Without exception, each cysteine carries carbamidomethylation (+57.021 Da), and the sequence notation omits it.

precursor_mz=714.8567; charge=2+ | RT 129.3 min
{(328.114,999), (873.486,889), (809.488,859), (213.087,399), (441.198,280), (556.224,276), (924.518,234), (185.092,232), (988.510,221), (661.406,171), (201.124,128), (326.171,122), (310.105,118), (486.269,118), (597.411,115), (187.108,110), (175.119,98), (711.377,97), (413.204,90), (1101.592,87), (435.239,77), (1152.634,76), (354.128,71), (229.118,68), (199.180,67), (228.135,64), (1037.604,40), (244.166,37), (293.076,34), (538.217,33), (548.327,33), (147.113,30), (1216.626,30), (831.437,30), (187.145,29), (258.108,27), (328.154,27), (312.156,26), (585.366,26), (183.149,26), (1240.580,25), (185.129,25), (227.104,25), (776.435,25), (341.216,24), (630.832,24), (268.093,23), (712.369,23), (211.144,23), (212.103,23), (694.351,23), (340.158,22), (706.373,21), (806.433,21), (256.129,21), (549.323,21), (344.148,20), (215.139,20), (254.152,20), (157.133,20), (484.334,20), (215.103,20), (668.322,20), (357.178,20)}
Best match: DPDLDPDLLM(ox)LR
Certainty: firm, 99%
Other candidates: none
Mods: oxidation on M10; Monoisotopic mass: 1427.6966 Da; Precursor error: +1.5 ppm; Cleavages seen: 9 of 11; Neutral mass: 1427.699 Da; Order not fixed by the main ion series: D1-P2, M10-L11
Ion assignments: y1 175.12, y3 435.24, y4 548.33, y5 661.41, y6 776.44, y7 873.49, y8 988.51, y9 1101.59, y10 1216.63, b2 213.09, b3 328.11, b4 441.20, b5 556.22, y5-CH4SO 597.41, y7-CH4SO 809.49, y8-CH4SO 924.52, y9-CH4SO 1037.60, b3-H2O 310.11, b5-H2O 538.22, a2 185.09, a4 413.20, int. DL-CO 201.12, int. DL 229.12, int. PDL 326.17

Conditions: Conditions of this sample: organism: Bdellovibrio bacteriovorus; material: cells; extract: whole cell extract; method: Q Exactive, HCD, 120 min gradient. Proteolytic enzyme: trypsin. The spectra were recorded with HCD fragmentation.